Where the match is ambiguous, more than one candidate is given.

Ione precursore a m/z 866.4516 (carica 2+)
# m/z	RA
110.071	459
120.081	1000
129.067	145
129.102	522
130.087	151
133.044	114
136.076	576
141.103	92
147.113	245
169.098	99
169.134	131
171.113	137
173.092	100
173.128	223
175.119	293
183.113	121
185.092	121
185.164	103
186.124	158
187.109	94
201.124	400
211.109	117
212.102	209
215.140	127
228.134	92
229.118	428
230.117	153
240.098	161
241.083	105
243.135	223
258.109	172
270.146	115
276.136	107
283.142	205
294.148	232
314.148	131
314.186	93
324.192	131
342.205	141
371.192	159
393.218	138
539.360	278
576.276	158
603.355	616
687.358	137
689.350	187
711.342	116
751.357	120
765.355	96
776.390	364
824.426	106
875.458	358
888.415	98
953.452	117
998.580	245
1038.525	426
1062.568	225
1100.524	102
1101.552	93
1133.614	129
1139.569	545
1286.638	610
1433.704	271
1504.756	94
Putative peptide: EVLEQAGAW[+31.9898]IPLVM[+15.9949]K
Assignment confidence: strong
Mods: dioxidation on W9 and oxidation on M14
Formula: C78H126N18O24S
Theoretical neutral mass: 1730.8913 Da
Precursor mass error: -1.5 ppm
Share of listed intensity explained: 29%
Bonds covered: 8 of 14
Precursor neutral mass: 1730.889 Da
Stretches of unproven order: E1-V2, E4-Q5, G7-I10, P11-L12
Interpreted peaks:
603.355	y5
129.102	y1-18
229.118	b2
201.124	a2
539.360	y5-64
147.113	y1
294.148	y2
1062.568	y9
371.192	int LEQ
130.087	y1-17
342.205	b3
393.218	y3
324.192	b3-18
1133.614	y10
211.109	b2-18
276.136	y2-18

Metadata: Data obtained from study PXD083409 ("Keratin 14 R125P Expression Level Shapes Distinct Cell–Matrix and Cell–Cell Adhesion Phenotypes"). Species of origin: Homo sapiens. The sample: material: integrin adhesion complexes from keratinocytes; time: 72 h culture; extract: DTBP-crosslinked integrin adhesion complex isolation, in-gel trypsin digestion. Proteolysis was carried out with trypsin. Mass spectrometer used: Q Exactive HF.